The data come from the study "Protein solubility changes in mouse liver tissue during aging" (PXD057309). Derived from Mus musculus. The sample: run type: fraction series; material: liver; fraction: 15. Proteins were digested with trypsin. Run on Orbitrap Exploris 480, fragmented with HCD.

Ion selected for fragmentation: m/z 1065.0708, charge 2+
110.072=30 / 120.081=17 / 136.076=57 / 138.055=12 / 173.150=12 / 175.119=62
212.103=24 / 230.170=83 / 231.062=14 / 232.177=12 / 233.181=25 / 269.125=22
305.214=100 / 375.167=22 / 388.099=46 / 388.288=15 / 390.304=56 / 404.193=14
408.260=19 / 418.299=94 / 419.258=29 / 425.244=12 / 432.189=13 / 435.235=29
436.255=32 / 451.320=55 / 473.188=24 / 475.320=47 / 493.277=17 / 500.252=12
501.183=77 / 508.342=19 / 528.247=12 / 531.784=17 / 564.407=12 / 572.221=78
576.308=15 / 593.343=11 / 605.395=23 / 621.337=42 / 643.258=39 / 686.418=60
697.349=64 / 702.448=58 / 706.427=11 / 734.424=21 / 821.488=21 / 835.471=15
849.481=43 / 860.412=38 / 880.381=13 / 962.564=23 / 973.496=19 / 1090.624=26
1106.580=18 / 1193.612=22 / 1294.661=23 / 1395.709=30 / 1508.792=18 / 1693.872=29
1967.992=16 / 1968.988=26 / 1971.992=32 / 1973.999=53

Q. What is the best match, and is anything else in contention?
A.
  [TMTpro]-MGQLTTSGAMLANVFQR, 99%

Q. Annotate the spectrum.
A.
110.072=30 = n/a / 120.081=17 = imm. F / 136.076=57 = n/a / 138.055=12 = n/a / 173.150=12 = n/a / 175.119=62 = y1+
212.103=24 = n/a / 230.170=83 = n/a / 231.062=14 = n/a / 232.177=12 = n/a / 233.181=25 = n/a / 269.125=22 = n/a
305.214=100 = tag ion / 375.167=22 = n/a / 388.099=46 = n/a / 388.288=15 = n/a / 390.304=56 = n/a / 404.193=14 = n/a
408.260=19 = a1+ / 418.299=94 = n/a / 419.258=29 = n/a / 425.244=12 = n/a / 432.189=13 = n/a / 435.235=29 = n/a
436.255=32 = b1+ / 451.320=55 = n/a / 473.188=24 = n/a / 475.320=47 = n/a / 493.277=17 = b2+ / 500.252=12 = n/a
501.183=77 = n/a / 508.342=19 = n/a / 528.247=12 = n/a / 531.784=17 = n/a / 564.407=12 = n/a / 572.221=78 = n/a
576.308=15 = n/a / 593.343=11 = a3+ / 605.395=23 = n/a / 621.337=42 = b3+ / 643.258=39 = n/a / 686.418=60 = n/a
697.349=64 = n/a / 702.448=58 = n/a / 706.427=11 = a4+ / 734.424=21 = b4+ / 821.488=21 = n/a / 835.471=15 = b5+
849.481=43 = n/a / 860.412=38 = n/a / 880.381=13 = n/a / 962.564=23 = n/a / 973.496=19 = n/a / 1090.624=26 = n/a
1106.580=18 = y10+ / 1193.612=22 = y11+ / 1294.661=23 = y12+ / 1395.709=30 = n/a / 1508.792=18 = y14+ / 1693.872=29 = y16+
1967.992=16 = n/a / 1968.988=26 = n/a / 1971.992=32 = n/a / 1973.999=53 = n/a